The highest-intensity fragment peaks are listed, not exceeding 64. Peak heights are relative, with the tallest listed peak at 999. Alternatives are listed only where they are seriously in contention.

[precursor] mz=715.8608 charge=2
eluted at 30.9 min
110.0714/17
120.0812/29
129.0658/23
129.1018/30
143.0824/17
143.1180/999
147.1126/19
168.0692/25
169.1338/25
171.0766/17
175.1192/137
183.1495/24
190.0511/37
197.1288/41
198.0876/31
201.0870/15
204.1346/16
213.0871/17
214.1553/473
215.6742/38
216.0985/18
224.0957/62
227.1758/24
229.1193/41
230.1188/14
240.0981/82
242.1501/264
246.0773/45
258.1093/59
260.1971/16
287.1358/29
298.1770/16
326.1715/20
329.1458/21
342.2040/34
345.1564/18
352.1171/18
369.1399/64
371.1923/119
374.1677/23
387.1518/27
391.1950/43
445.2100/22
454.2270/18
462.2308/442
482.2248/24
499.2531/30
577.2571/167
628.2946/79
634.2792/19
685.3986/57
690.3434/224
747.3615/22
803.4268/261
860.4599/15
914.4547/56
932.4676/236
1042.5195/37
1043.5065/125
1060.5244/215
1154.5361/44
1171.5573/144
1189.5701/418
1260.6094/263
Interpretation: (cam)-IAEQELLDASER 80%
Neutral mass: 1429.707 Da
Labelled peaks:
ion	m/z
a1	143.1180
y1	175.1192
int AE	201.0870
a2	214.1553
int LL	227.1758
int LD	229.1193
int EQ-H2O	240.0981
b2	242.1501
int EQ	258.1093
y2-NH3	287.1358
int AEQ	329.1458
int LLD	342.2040
int EQE-H2O	369.1399
b3	371.1923
y3-NH3	374.1677
int EQE	387.1518
y3	391.1950
y4	462.2308
b4-NH3	482.2248
b4	499.2531
y5	577.2571
b5	628.2946
y6	690.3434
y7	803.4268
y8-H2O	914.4547
y8	932.4676
y9-H2O	1042.5195
y9-NH3	1043.5065
y9	1060.5244
y10-H2O	1171.5573
y10	1189.5701
y11	1260.6094

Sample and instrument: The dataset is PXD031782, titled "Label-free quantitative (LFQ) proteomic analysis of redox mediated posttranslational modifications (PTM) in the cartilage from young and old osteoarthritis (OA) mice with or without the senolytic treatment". Organism of origin: Mus musculus. The study asks whether intra-articular senolytic treatment (UBX0101, a p53/MDM2 interaction inhibitor) changes oxidative post-translational modifications (advanced glycation and lipoxidation end products) and protein abundance in knee joint cartilage of young and aged mice with surgically induced osteoarthritis. Young (10 week) and aged (19 month) male mice received anterior cruciate ligament transection and then vehicle or UBX0101 injections, and cartilage proteins were analysed by label-free proteomics. Recorded for this sample: strain: C57BL/6; material: knee joint cartilage; health: osteoarthritis (anterior cruciate ligament transection). Digested with trypsin. Instrument used: Q Exactive HF.